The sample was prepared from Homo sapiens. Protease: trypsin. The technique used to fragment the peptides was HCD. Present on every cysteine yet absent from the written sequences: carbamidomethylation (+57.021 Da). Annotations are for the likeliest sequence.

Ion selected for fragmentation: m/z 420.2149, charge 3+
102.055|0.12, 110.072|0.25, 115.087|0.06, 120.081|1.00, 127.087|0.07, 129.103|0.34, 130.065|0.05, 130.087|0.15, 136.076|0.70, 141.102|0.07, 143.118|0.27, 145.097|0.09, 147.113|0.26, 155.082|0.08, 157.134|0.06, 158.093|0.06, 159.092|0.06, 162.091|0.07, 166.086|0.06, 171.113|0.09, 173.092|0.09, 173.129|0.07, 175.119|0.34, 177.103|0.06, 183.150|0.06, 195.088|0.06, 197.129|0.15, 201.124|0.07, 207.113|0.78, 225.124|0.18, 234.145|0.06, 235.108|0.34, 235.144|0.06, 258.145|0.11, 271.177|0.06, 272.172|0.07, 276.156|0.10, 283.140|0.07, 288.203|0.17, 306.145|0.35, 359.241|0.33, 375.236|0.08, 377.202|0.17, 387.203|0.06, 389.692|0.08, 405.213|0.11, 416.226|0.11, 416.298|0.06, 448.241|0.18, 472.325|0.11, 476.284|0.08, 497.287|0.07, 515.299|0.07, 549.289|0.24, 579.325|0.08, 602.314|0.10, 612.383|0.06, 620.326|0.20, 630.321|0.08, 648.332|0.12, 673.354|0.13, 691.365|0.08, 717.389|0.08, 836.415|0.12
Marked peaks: 147.113 y1+ | 276.156 y2+ | 377.202 y3+ | 448.241 y4+ | 549.289 y5+ | 620.326 y6+ | 691.365 y7+ | 235.108 b2+ | 306.145 b3+ | 405.213 b4+ | 129.103 y1-H2O+ | 130.087 y1-NH3+ | 258.145 y2-H2O+ | 602.314 y6-H2O+ | 673.354 y7-H2O+ | 836.415 y8-H2O+ | 387.203 b4-H2O+ | 207.113 a2+ | 143.118 int AV-CO | 145.097 int AT-CO | 155.082 int AT-H2O | 171.113 int AV | 173.092 int AT | 102.055 imm(E) | 120.081 imm(F) | 136.076 imm(Y)
ID: SFAVYAATATEK (confidence 99%)
Modifications: none | Formula: C57H87N13O19 | Theoretical neutral mass: 1257.6241 Da | Mass error: -1.0 ppm | Matched intensity: 63% | Order not shown by the fragments: S1-F2